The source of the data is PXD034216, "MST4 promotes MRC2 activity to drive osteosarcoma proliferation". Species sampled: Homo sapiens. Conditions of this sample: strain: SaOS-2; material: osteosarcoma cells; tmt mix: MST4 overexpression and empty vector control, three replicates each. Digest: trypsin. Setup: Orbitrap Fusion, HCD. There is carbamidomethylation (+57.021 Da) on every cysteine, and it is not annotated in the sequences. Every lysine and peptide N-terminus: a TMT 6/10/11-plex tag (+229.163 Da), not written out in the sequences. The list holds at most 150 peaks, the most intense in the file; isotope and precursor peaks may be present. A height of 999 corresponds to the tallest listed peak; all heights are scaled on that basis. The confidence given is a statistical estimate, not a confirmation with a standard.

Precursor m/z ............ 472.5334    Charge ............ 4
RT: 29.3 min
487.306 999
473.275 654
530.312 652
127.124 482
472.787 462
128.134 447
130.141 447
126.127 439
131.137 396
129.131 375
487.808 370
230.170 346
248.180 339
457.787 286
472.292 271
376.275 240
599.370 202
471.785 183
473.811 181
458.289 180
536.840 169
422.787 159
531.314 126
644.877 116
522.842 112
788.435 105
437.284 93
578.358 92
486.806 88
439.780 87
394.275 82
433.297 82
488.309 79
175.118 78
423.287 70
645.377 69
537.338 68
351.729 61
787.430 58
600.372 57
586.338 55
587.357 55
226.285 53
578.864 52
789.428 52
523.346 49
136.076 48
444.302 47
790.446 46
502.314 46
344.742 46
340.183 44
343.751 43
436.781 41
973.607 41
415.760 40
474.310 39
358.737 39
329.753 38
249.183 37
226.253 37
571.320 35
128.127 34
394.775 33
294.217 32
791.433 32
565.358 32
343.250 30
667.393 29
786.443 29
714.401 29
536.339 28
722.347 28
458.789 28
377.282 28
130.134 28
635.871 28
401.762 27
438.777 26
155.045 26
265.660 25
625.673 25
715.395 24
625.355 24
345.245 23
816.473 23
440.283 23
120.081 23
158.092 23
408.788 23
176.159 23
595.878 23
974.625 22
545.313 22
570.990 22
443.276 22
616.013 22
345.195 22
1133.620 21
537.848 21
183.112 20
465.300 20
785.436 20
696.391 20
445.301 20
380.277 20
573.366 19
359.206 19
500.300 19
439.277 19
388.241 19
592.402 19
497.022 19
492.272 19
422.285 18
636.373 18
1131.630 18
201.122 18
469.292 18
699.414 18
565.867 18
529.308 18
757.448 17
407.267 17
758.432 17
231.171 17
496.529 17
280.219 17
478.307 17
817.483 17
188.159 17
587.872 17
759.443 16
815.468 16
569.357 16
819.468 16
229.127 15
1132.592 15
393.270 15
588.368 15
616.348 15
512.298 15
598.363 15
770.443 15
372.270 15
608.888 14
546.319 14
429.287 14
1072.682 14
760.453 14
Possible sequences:
- KVTGEVTDPS[Dehydrated]GK 90%
Monoisotopic mass: 1886.1082 Da
Intensity explained: 50%
Backbone bonds with an ion: 11 of 11
Source protein: Oxysterol-binding protein 1 (OSBP, P22059)
Residues: 626-637
Assignments:
376.28 → y1
433.30 → y2
502.31 → y3
599.37 → y4
714.40 → y5
294.22 → b1(2+)
343.75 → b2(2+)
394.28 → b3(2+)
422.79 → b4(2+)
973.61 → b5
487.31 → b5(2+)
1072.68 → b6
536.84 → b6(2+)
587.36 → b7(2+)
644.88 → b8(2+)
696.39 → y5-H2O
478.31 → b5-H2O(2+)
578.36 → b7-H2O(2+)
635.87 → b8-H2O(2+)
230.17 → tag ion
126.13 → reporter ion
127.12 → reporter ion
128.13 → reporter ion
128.13 → reporter ion
129.13 → reporter ion
130.13 → reporter ion
130.14 → reporter ion
131.14 → reporter ion
231.17 → tag ion isotope
377.28 → y1 isotope
394.78 → b3(2+) isotope
423.29 → b4(2+) isotope
487.81 → b5(2+) isotope
488.31 → b5(2+) 2nd isotope
537.34 → b6(2+) isotope
578.86 → b7-H2O(2+) isotope
600.37 → y4 isotope
636.37 → b8-H2O(2+) isotope
645.38 → b8(2+) isotope